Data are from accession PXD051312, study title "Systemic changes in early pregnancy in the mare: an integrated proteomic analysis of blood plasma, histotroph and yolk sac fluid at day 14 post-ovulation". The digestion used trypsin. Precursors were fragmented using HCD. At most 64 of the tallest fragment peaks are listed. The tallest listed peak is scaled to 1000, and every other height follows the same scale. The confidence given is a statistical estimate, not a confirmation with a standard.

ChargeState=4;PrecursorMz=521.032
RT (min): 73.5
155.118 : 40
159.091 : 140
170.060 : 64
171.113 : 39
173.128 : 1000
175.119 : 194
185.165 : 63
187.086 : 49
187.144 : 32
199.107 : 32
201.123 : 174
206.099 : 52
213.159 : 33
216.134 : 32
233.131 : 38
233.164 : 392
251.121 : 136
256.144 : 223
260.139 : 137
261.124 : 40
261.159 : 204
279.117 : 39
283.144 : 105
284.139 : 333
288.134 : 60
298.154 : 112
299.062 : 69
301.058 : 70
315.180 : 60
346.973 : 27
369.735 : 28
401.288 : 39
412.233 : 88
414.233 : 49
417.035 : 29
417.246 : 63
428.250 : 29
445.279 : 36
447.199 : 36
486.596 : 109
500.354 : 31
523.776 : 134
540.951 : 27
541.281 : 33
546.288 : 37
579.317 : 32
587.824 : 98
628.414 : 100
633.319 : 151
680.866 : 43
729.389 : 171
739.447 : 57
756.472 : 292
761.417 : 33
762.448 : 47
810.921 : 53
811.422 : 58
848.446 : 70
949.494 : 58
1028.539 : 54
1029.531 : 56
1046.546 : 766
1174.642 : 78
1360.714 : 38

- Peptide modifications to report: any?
  No modification to report.

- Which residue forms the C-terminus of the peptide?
  Arginine [R].

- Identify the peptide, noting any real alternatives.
  - TVLFYPWKPTSKSELER: 0.99

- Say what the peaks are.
  Imm-W (159.091), internal PT-CO (171.113), a2 (173.128), y1 (175.119), internal VL-CO (185.165), internal PT (199.107), b2 (201.123), internal VL (213.159), internal SK (216.134), internal LF-CO (233.164), internal PW-CO (256.144), internal YP (261.124), internal LF (261.159), internal PW (284.139), internal WK (315.180), internal PWK (412.233), internal KPTS (414.233), y3 (417.246), internal YPW (447.199), y12^3 (486.596), y9^2 (523.776), y13^3 (540.951), y13^3 iso1 (541.281), y4 (546.288), y10-NH3^2 (579.317), y10^2 (587.824), y5 (633.319), y11^2 (680.866), y12^2 (729.389), y6 (761.417), y13^2 (810.921), y13^2 iso1 (811.422), y7 (848.446), y8 (949.494), y9-H2O (1028.539), y9 (1046.546), y10 (1174.642), y11 (1360.714)

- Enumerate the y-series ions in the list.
  y1, y3, y4, y5, y6, y7, y8, y9, y10, y11, y12 and y13.

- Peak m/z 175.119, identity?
  The annotation at m/z 175.119 is y1, which stands for the last residue (R), charge 1+.